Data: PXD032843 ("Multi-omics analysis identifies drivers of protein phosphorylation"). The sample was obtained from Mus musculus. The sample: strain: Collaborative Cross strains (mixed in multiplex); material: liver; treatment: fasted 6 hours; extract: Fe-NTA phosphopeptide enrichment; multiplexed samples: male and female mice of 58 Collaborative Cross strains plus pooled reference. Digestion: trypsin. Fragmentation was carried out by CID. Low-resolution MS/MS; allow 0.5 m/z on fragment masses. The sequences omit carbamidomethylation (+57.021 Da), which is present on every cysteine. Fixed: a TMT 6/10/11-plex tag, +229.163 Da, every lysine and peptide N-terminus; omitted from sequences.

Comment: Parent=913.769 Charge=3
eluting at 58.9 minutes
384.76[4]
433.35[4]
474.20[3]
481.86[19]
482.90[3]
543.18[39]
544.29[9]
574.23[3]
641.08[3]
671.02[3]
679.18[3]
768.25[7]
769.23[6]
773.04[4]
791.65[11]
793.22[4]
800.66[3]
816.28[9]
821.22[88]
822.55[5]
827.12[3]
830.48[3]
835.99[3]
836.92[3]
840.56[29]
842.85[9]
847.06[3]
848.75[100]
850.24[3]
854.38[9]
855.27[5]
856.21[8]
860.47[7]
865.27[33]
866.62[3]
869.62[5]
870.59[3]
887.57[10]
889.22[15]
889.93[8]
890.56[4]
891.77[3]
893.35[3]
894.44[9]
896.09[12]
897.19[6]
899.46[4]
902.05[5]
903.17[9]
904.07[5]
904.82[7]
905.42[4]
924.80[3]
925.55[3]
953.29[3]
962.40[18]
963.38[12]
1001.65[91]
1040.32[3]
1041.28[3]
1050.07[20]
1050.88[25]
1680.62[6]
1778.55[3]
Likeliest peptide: DES[+79.9663]PPPS[+79.9663]PPPSYHPPPPPTK
P(correct): 85%
Other candidates: DES[+79.9663]PPPSPPPS[+79.9663]YHPPPPPTK, probability 15%
The site of the modification is ambiguous.
Mods: phosphorylation on S3 and phosphorylation on S7
Theoretical neutral mass: 2738.2800 Da
Bonds covered: 7 of 19
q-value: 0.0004
Organism: Mus musculus
Neutral mass: 2738.285 Da
Ions assigned, taking the likeliest candidate:
574.23 y3
768.25 y5
384.76 y5^2
865.27 y6
962.40 y7
481.86 y7^2
1001.65 y16^2
1050.07 y17^2
474.20 b2
641.08 b3
896.09 y14-NH3^2
543.18 b3-H3PO4
840.56 b13-H3PO4^2
821.22 y13^2 or b12^2
889.22 b13^2 or b14-H3PO4^2
544.29 b3-H3PO4 13C
963.38 y7 13C